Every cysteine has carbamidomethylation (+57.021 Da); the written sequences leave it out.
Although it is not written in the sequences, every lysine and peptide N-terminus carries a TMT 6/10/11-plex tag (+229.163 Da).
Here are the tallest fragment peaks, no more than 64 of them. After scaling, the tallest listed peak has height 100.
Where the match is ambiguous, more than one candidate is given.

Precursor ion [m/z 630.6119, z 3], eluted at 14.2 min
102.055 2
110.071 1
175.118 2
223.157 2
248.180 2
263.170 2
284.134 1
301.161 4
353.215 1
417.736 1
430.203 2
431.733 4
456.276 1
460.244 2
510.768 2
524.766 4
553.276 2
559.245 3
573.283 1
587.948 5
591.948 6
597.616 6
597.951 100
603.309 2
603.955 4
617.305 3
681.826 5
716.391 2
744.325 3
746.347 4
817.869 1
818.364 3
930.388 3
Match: RSPYEGEGQEEGS(+79.97)R, probability 99%
Modifications: phosphorylation on S13; Chemical formula: C71[13C]4H118N22[15N]O32P; Calculated monoisotopic mass: 1888.8155 Da; Mass error: -0.9 ppm; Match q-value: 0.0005; Residues the ladder does not order: R1-E5, G12-S13
Annotation: 597.951 (p-H3PO4 3+), 681.826 (b10 2+), 746.347 (b11 2+), 431.733 (b5 2+), 301.161 (y3-H3PO4), 524.766 (b7 2+), 744.325 (y7-H3PO4), 617.305 (b9 2+), 930.388 (y9-H3PO4), 559.245 (y5-H3PO4), 430.203 (y4-H3PO4), 175.118 (y1), 553.276 (b8 2+), 102.055 (imm E), 716.391 (b4-NH3), 460.244 (b6 2+), 456.276 (b2-NH3)

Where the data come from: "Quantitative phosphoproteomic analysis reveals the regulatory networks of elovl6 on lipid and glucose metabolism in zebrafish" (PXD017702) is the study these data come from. Sample species: Danio rerio. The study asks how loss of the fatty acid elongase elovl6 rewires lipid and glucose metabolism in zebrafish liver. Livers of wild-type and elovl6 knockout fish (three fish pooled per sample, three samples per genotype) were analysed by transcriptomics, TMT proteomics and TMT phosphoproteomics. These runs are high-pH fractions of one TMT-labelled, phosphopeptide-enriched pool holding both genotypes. Experimental condition: material: liver; extract: IMAC phosphopeptide enrichment; tmt mix: wild type and elovl6 knockout livers. Protease for the digest: trypsin. Acquisition details: instrument Q Exactive Plus, fragmentation HCD.